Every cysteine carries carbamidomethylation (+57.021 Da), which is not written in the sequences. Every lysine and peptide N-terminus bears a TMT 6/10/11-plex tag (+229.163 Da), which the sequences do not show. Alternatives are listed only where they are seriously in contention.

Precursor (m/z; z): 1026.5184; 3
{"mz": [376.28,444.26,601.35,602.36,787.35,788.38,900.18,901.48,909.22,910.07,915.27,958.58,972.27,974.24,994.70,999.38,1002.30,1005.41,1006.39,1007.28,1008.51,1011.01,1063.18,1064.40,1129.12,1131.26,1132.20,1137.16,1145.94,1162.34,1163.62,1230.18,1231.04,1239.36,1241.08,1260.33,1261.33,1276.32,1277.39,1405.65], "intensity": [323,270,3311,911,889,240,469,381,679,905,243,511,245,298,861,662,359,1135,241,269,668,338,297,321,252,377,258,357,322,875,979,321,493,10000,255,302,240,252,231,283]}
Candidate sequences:
* TLPCQAYVNQGENLETDQWPQK (99%)
Modifications: only the fixed ones
Backbone bonds with an ion: 9 of 21
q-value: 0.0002
Species: Homo sapiens
Observed mass: 3076.533 Da
Order not fixed by the main ion series: T1-L2, P3-Y7, Q10-L14, T16-D17, P20-K22
Assignments: b2 444.26 | y3 601.35 | y3 iso1 602.36 | y4 787.35 | y4 iso1 788.38 | y13^2 901.48 | b14^2 909.22 | y5 915.27 | y14^2 958.58 | b7 1063.18 | y7 1131.26 | y7 iso1 1132.20 | b18^2 1145.94 | b8 1162.34 | b19^2 1239.36 | b9 1276.32 | b9 iso1 1277.39

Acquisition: The biological source of the sample is Homo sapiens. Sample conditions: run type: fraction series; material: hiPSC-derived pancreatic endocrine cells and adult pancreatic islets (mixed in TMT pool); extract: basic pH reversed-phase peptide fraction. Protease: trypsin. Peptides were fragmented with CID and the spectra were recorded on Orbitrap Fusion. Fragment tolerance: 0.5 m/z.